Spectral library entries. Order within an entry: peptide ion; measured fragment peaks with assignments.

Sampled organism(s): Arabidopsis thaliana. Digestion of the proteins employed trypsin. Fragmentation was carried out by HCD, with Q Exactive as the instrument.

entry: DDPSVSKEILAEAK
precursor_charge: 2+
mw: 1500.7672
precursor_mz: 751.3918
peaks:
- [129.102, 0.205, "y1-H2O"]
- [130.086, 0.064, "y1-NH3"]
- [147.076, 0.028]
- [147.112, 0.119, "y1"]
- [157.097, 0.030, "int(PS-CO)"]
- [158.963, 0.055]
- [167.081, 0.080, "int(PS-H2O)"]
- [175.118, 0.030]
- [185.056, 0.037]
- [185.092, 0.119, "int(PS)"]
- [200.102, 0.610]
- [200.139, 0.035, "y2-H2O"]
- [203.066, 0.027, "a2"]
- [218.149, 0.328, "y2"]
- [231.061, 0.038, "b2"]
- [243.134, 0.030, "int(EI)"]
- [256.165, 0.025]
- [266.149, 0.078, "int(PSV-H2O)"]
- [284.160, 0.039, "int(PSV)"]
- [303.176, 0.275]
- [328.113, 0.030, "b3"]
- [329.182, 0.064, "y3-H2O"]
- [347.190, 0.044, "y3"]
- [353.181, 0.031]
- [371.192, 0.040, "int(PSVS)"]
- [397.135, 0.123, "b4-H2O"]
- [415.144, 0.065, "b4"]
- [418.228, 0.116, "y4"]
- [475.220, 0.030]
- [496.202, 0.066, "b5-H2O"]
- [499.286, 0.033, "int(PSVSK)"]
- [514.217, 0.024, "b5"]
- [531.314, 0.079, "y5"]
- [544.323, 0.033, "y10 2+"]
- [546.174, 0.032]
- [587.836, 0.082, "y11 2+"]
- [592.828, 0.025]
- [603.285, 0.026]
- [627.355, 0.061, "y12-H2O 2+"]
- [627.859, 0.062, "y12-H2O 2+ isotope"]
- [628.348, 0.030]
- [636.362, 1.000, "y12 2+"]
- [644.393, 0.047, "y6"]
- [693.877, 0.057, "y13 2+"]
- [718.862, 0.115]
- [741.416, 0.031]
- [742.386, 0.036, "parent-H2O 2+"]
- [742.878, 0.062, "parent-NH3 2+"]
- [771.428, 0.040]
- [773.438, 0.108, "y7"]
- [842.462, 0.024]
- [854.498, 0.029]
- [901.531, 0.079, "y8"]
- [927.458, 0.070]
- [988.565, 0.262, "y9"]
- [1054.572, 0.042]
- [1087.631, 0.061, "y10"]
- [1125.605, 0.025]
- [1134.557, 0.033]
- [1174.676, 0.054]
- [1198.549, 0.033]
- [1237.625, 0.141]
- [1271.705, 0.027, "y12"]
- [1301.623, 0.094]
Assignment confidence: near certain

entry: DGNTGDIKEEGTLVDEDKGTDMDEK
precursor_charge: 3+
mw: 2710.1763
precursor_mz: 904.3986
peaks:
- [240.133, 0.178]
- [258.144, 0.821, "y2-H2O"]
- [276.154, 1.000, "y2"]
- [287.097, 0.202, "b3"]
- [370.134, 0.116, "b4-H2O"]
- [388.145, 0.298, "b4"]
- [391.180, 0.156, "y3"]
- [462.210, 0.210, "y8 2+"]
- [519.723, 0.110, "y9 2+"]
- [522.221, 0.584, "y4"]
- [542.182, 0.142, "b6-H2O"]
- [543.170, 0.175, "b6-NH3"]
- [545.257, 0.099]
- [560.194, 0.282, "b6"]
- [575.242, 0.131, "y10-H2O 2+"]
- [584.243, 0.139, "y10 2+"]
- [600.257, 0.119, "b12-H2O 2+"]
- [637.248, 0.135, "y5"]
- [641.757, 0.214, "y11 2+"]
- [648.268, 0.154]
- [655.265, 0.116, "b7-H2O"]
- [656.250, 0.208, "b7-NH3"]
- [658.342, 0.125]
- [673.275, 0.129, "b7"]
- [691.289, 0.207, "y12 2+"]
- [738.298, 0.093, "y6"]
- [747.835, 0.101, "y13 2+"]
- [757.412, 0.109]
- [761.295, 0.097]
- [795.317, 0.691, "y7"]
- [809.031, 0.150, "y22 3+"]
- [826.866, 0.114, "y15 2+"]
- [827.379, 0.114]
- [841.374, 0.270]
- [860.379, 0.091]
- [866.056, 0.252, "y24 3+"]
- [892.348, 0.137]
- [892.718, 0.122]
- [893.364, 0.093]
- [898.395, 0.409, "parent-H2O 3+"]
- [923.411, 0.283, "y8"]
- [930.412, 0.154, "b9"]
- [955.909, 0.150, "y17 2+"]
- [1007.358, 0.150]
- [1019.957, 0.276, "y18 2+"]
- [1038.442, 0.243, "y9"]
- [1053.837, 0.095]
- [1059.457, 0.174, "b10"]
- [1076.496, 0.288, "y19 2+"]
- [1095.484, 0.215, "b21 2+"]
- [1162.525, 0.278, "y21 2+"]
- [1167.479, 0.201, "y10"]
- [1199.513, 0.186, "b12-H2O"]
- [1210.012, 0.132, "b23-NH3 2+"]
- [1217.525, 0.210, "b12"]
- [1218.525, 0.483, "b23 2+"]
- [1264.499, 0.132, "y11-H2O"]
- [1282.508, 0.634, "y11"]
- [1330.603, 0.154, "b13"]
- [1381.580, 0.263, "y12"]
- [1429.670, 0.094, "b14"]
- [1430.690, 0.105]
- [1544.696, 0.129, "b15"]
- [1788.774, 0.121, "b17"]
Assignment confidence: near certain